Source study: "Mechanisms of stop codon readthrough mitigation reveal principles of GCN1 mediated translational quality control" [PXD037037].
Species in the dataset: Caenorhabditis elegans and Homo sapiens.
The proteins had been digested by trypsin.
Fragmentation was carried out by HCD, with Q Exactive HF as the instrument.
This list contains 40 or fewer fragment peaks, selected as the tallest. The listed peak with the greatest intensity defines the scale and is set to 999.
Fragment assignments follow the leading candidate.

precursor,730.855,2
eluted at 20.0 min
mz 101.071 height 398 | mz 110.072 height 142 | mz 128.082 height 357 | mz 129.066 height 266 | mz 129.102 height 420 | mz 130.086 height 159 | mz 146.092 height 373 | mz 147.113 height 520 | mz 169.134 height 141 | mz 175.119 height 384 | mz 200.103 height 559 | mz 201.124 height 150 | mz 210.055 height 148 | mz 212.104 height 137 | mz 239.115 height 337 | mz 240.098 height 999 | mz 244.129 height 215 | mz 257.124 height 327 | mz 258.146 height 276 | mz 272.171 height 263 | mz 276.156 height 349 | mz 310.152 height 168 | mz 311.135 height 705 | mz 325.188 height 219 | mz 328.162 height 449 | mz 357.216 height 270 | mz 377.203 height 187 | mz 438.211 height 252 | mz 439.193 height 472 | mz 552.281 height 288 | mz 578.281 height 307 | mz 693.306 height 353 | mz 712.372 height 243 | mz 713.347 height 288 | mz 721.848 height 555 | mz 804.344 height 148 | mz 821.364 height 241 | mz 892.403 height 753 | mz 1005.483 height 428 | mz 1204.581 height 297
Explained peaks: {"b2-NH3": 240.098, "y8": 892.403, "b3-NH3": 311.135, "int(QA)": 200.103, "p-H2O^2": 721.848, "y1": 147.113, "b4-NH3": 439.193, "b3": 328.162, "y9": 1005.483, "y1-H2O": 129.102, "a1": 101.071, "y6": 693.306, "y2": 276.156, "b2-H2O": 239.115, "b2": 257.124, "y5": 578.281, "y11": 1204.581, "b5-NH3": 552.281, "y2-H2O": 258.146, "b4-H2O": 438.211, "y7": 821.364, "y3": 377.203, "b3-H2O": 310.152, "y1-NH3": 130.086, "y7-NH3": 804.344}
Proposed sequence: QQAQLAQDSNTEK
Estimated confidence: near certain
Modified residues: none; Formula: C58H97N19O25; Intensity explained: 73%; Backbone bonds with an ion: 10 of 12; From protein: NADH dehydrogenase [ubiquinone] 1 alpha subcomplex subunit 12 (CELE_Y116A8C.30, E8MDW0); Position in protein: 103-115